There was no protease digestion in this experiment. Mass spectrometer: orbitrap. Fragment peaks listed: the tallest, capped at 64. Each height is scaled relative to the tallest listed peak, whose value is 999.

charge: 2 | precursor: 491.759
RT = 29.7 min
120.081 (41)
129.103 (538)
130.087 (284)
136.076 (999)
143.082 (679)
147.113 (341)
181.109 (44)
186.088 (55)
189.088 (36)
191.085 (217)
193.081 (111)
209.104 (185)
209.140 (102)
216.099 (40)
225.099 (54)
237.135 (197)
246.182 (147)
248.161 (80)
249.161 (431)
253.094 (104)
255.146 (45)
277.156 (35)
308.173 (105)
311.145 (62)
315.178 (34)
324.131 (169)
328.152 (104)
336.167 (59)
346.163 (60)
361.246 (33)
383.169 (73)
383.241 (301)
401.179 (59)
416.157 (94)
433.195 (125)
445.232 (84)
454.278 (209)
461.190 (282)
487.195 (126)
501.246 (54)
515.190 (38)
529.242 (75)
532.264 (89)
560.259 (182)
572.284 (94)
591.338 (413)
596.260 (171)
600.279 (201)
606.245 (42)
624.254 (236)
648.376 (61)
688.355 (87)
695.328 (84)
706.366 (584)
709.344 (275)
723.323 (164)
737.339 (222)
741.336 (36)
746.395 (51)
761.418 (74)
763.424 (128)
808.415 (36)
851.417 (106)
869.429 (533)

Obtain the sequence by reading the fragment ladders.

Precursor at m/z 491.759 and 2+, hence neutral mass 981.503 Da.

y ladder (C-terminus first), start = water + proton (19.018):
y1 147.113: +128.095 = K
y2 246.182: +99.069 = V
y3 383.241: +137.059 = H
y4 454.278: +71.037 = A
y5 591.338: +137.060 = H
y6 706.366: +115.028 = D
y7 869.429: +163.063 = Y
Remaining mass between the last y ion and MH+: 113.08 = L/I

Reading from the N-terminal end, the b series starts at a proton (1.007):
b2 277.156: +276.149 = tentatively L/I + Y, order unknown
b4 529.242: +252.086 = tentatively D + H, order unknown
b5 600.279: +71.037 = A
b6 737.339: +137.060 = H
From the last b ion up to MH+ less water: 227.16 = tentatively K + V, order unknown

LYDHAHVK, calculated mass 981.503 Da, is the peptide that was matched. The mass differences alone cannot distinguish L from I.

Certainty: 99%
Fragment matches: 147.113 [y1] | 246.182 [y2] | 383.241 [y3] | 454.278 [y4] | 591.338 [y5] | 706.366 [y6] | 869.429 [y7] | 277.156 [b2] | 529.242 [b4] | 600.279 [b5] | 737.339 [b6] | 129.103 [y1-H2O] | 130.087 [y1-NH3] | 688.355 [y6-H2O] | 851.417 [y7-H2O] | 249.161 [a2] | 501.246 [a4] | 572.284 [a5] | 709.344 [a6] | 181.109 [int HA-CO] | 209.104 [int HA] | 209.140 [int HV-CO] | 225.099 [int DH-CO] | 237.135 [int HV] | 253.094 [int DH] | 308.173 [int AHV] | 324.131 [int DHA] | 346.163 [int HAH] | 416.157 [int YDH] | 445.232 [int HAHV] | 461.190 [int DHAH] | 487.195 [int YDHA] | 136.076 [Imm-Y]